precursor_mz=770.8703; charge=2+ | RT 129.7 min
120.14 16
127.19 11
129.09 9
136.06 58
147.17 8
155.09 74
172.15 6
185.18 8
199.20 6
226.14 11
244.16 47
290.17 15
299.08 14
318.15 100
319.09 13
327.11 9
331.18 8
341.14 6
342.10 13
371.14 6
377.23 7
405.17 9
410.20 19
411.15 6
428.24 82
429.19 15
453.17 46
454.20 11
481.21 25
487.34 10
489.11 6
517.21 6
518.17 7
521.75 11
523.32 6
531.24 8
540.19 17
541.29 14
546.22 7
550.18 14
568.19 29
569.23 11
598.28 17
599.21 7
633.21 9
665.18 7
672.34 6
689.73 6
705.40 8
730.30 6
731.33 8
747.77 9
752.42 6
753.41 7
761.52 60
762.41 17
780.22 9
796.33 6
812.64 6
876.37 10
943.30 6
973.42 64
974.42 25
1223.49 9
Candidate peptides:
1. PGYYSPDYGIPSPK, 0.50
2. PGYYSPDYGLPSPK, 0.50
Neutral mass: 1539.726 Da
Ions assigned (top candidate): 127.19 is a2, 129.09 is y1-H2O, 136.06 is immonium Y, 147.17 is y1, 155.09 is b2, 226.14 is y2-H2O, 244.16 is y2, 290.17 is a3, 318.15 is b3, 331.18 is y3, 410.20 is y4-H2O, 428.24 is y4, 429.19 is y4 M+1, 453.17 is a4, 481.21 is b4, 487.34 is y9^2, 521.75 is y10-H2O^2, 523.32 is y5-H2O, 540.19 is a5, 541.29 is y5, 550.18 is b5-H2O, 568.19 is b5, 569.23 is b5 M+1, 598.28 is y6, 599.21 is y6 M+1, 665.18 is b6, 761.52 is y7, 762.41 is y7 M+1, 780.22 is b7, 876.37 is y8, 943.30 is b8, 973.42 is y9, 974.42 is y9 M+1, 1223.49 is y11

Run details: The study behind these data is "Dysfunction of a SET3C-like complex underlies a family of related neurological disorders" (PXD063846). Source organism: Mus musculus. Conditions of this sample: material: cells; treatment: bait: wild-type EGFP-ANKRD11. Digestion was done with trypsin. Precursors were fragmented using HCD. Fragment m/z values are accurate only to about 0.5.